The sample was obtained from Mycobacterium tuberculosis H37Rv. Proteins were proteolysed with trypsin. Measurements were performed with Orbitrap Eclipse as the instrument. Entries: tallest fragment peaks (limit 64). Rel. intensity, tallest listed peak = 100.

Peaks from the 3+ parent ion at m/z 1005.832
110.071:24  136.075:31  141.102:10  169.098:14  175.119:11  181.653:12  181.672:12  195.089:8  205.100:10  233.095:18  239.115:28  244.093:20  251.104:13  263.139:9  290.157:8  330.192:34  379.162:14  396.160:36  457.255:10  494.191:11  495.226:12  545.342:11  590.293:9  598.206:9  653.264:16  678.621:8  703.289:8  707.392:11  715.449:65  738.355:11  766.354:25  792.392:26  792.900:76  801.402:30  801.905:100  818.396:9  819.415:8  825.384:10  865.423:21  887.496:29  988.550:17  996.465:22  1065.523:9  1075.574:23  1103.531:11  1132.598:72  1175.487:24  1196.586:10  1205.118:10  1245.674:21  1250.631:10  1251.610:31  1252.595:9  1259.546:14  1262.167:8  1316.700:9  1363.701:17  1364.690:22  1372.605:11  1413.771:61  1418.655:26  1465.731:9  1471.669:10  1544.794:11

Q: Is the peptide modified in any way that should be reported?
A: The answer is no.

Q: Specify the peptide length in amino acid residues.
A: Residue count: 31.

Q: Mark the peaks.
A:
* 175.119 = y1 +R
* 545.342 = y5
* 715.449 = y7 +GI
* 887.496 = y9 +GD
* 988.550 = y10 +T
* 1075.574 = y11 +S
* 1132.598 = y12 +G
* 1245.674 = y13 +L
* 1316.700 = y14 +A
* 1413.771 = y15 +P
* 707.392 = y15 2+
* 1544.794 = y16 +M
* 1205.118 = y25 2+
* 244.093 = b3 +AGD
* 494.191 = b5 +YS
* 1259.546 = b13
* 1372.605 = b14 +I
* 1471.669 = b15 +V
* 1196.586 = y25-NH3 2+
* 110.071 = immonium H
* 136.075 = immonium Y

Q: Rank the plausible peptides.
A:
* AGDYSLGGEQSGHIVMPALGSTGDGIVTGLR, probability 99%

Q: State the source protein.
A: Phosphoglucosamine mutase (glmM, P9WN41), residues 320 to 350.